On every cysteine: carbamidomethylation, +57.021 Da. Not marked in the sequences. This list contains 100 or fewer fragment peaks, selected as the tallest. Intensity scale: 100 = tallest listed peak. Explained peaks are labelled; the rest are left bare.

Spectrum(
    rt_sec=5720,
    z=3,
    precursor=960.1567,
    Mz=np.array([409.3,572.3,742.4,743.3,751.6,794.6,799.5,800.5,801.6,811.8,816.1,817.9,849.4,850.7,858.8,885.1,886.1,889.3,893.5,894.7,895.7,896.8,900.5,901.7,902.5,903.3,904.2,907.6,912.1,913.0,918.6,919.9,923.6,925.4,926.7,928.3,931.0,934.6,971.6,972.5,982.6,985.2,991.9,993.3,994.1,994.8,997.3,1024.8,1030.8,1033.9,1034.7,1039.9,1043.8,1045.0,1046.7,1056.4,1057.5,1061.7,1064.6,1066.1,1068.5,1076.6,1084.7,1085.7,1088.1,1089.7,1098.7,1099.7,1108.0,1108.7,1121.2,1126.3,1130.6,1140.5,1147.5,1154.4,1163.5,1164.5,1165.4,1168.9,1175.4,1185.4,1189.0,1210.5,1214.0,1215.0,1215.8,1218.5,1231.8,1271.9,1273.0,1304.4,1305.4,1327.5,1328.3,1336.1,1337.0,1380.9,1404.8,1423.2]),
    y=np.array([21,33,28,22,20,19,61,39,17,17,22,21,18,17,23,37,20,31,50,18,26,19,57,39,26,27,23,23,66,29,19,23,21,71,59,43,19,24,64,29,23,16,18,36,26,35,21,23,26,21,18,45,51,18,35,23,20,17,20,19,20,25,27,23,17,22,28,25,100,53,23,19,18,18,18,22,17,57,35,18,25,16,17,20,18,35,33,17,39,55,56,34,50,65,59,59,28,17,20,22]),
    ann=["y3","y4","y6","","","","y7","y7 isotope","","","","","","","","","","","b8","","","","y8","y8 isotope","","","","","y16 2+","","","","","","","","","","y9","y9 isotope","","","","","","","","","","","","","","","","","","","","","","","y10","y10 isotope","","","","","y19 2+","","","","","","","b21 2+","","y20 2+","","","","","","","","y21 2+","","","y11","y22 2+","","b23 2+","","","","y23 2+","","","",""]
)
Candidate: AHQNTLEVYPSFLFFLATGGIYHPR
Certainty: 99%
Chemical formula: C137H196N34O35
Theoretical neutral mass: 2877.4602 Da
Precursor error: -4.2 ppm
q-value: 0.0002
Species: Gallus gallus

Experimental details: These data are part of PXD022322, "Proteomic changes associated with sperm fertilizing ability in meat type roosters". Sampled organism(s): Gallus gallus. Experimental condition: material: spermatozoa. The protease here was trypsin. The instrument was LTQ Orbitrap Velos. Fragment tolerance: 0.5 m/z.